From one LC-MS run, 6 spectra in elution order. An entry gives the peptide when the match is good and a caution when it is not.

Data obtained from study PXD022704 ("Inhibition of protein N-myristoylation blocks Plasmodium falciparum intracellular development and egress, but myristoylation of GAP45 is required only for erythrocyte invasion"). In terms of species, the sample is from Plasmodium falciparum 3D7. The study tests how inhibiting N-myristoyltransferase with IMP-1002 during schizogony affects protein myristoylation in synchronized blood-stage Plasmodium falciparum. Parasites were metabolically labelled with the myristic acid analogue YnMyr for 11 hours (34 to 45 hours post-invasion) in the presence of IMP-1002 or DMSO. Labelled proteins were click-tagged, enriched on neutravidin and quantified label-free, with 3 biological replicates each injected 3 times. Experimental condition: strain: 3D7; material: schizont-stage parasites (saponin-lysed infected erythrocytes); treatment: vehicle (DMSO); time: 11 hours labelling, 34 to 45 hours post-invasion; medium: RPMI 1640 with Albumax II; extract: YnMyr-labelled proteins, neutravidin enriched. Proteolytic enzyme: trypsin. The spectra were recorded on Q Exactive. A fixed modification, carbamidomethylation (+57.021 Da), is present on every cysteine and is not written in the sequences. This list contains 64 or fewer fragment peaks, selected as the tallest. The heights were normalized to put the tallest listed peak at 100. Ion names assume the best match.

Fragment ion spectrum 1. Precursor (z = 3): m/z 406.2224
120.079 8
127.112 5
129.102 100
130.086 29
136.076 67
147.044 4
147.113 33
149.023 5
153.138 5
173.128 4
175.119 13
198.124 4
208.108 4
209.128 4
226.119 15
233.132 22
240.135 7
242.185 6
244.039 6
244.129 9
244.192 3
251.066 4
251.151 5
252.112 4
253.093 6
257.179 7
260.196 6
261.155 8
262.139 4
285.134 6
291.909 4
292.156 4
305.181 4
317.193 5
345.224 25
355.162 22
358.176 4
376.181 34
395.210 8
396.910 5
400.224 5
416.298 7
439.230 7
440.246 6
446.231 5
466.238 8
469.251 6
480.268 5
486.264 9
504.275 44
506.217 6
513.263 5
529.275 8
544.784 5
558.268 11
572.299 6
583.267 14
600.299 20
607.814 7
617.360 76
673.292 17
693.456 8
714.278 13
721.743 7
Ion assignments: y1 at 147.113, y2 at 262.139, y3 at 376.181, y4 at 504.275, y5 at 617.360, y8++ at 480.268, y9++ at 544.784, b5 at 600.299, y1-H2O at 129.102, y1-NH3 at 130.086, y2-H2O at 244.129, y3-H2O at 358.176, y4-H2O at 486.264, b2-H2O at 240.135, b3-NH3 at 355.162, b5-NH3 at 583.267, b8-H2O++ at 469.251, a5 at 572.299, precursor-H2O+++ at 400.224
Sequence: KENIDLKNDK
Probability correct: 98%
Lower-ranked matches: n/a
Mods: none | Protein's organism: Plasmodium falciparum | Order taken from the database: N3-D5

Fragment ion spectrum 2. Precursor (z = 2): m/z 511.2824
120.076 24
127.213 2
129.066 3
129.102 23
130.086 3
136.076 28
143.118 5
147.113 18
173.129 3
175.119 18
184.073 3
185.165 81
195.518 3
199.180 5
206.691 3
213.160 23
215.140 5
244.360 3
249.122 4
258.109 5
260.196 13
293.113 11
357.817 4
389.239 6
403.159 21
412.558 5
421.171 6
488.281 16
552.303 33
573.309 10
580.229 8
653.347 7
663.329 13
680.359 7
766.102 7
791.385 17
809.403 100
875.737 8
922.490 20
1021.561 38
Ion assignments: y1 at 147.113, y2 at 260.196, y3 at 389.239, y4 at 552.303, y5 at 680.359, y6 at 809.403, y7 at 922.490, b2 at 213.160, y1-H2O at 129.102, y1-NH3 at 130.086, y5-NH3 at 663.329, y6-H2O at 791.385, a2 at 185.165, precursor at 1021.561, int(EQ) at 258.109, int(YE) at 293.113, int(EQY-H2O) at 403.159, int(EQY) at 421.171, imm(Y) at 136.076
Sequence: VLEQYELK
Probability correct: 99%
Lower-ranked matches: n/a
Mods: none | Protein's organism: Plasmodium falciparum | Order taken from the database: none

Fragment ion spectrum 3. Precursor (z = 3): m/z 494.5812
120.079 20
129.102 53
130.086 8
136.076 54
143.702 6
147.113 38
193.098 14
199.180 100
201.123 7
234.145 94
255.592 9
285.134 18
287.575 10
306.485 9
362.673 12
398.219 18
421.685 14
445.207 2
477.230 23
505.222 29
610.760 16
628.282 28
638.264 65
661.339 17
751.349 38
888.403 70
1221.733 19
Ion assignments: y1 at 147.113, y2 at 234.145, y6 at 638.264, y7 at 751.349, y8 at 888.403, y11++ at 628.282, y1-H2O at 129.102, y1-NH3 at 130.086, a2 at 199.180, int(IS) at 201.123, int(FH) at 285.134, int(FHI) at 398.219, int(GYFH) at 505.222, imm(F) at 120.079, imm(Y) at 136.076
Sequence: IIGYFHISSDDSK
Probability correct: 95%
Lower-ranked matches: n/a
Mods: none | Protein's organism: Plasmodium falciparum | Order taken from the database: G3-F5, S8-D11

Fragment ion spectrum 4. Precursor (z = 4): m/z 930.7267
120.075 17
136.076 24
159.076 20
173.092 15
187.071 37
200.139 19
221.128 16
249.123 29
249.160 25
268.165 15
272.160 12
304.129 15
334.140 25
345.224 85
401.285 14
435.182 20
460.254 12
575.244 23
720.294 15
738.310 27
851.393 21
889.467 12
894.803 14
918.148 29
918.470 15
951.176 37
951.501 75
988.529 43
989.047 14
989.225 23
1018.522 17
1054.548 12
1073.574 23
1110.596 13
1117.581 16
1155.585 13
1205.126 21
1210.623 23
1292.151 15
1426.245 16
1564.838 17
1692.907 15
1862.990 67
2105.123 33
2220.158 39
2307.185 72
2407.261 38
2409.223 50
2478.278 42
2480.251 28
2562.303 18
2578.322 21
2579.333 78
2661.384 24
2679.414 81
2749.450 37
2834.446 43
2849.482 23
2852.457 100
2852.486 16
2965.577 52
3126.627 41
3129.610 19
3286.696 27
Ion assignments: nothing assigned
Sequence: unknown

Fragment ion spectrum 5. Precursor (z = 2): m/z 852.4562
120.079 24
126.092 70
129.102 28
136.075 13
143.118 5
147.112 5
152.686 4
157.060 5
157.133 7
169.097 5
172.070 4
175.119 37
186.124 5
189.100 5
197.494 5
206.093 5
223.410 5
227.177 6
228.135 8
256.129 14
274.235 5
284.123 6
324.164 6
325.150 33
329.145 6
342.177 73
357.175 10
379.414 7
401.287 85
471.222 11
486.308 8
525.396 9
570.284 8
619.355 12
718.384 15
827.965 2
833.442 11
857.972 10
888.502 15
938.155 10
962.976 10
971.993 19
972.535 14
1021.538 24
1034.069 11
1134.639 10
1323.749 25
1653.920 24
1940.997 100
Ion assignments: nothing assigned
Sequence: unidentified

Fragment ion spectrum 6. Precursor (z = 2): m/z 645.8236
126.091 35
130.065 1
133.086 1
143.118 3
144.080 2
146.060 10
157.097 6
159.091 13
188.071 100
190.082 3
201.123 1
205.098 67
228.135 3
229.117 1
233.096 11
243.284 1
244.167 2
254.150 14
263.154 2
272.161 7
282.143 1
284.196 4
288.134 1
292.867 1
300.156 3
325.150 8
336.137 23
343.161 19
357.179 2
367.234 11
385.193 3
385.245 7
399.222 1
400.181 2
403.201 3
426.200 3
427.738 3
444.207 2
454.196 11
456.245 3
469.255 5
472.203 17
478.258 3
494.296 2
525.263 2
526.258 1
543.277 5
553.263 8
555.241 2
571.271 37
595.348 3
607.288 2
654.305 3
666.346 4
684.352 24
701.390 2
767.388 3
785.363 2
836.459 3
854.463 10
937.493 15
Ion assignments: nothing assigned
Sequence: no reliable match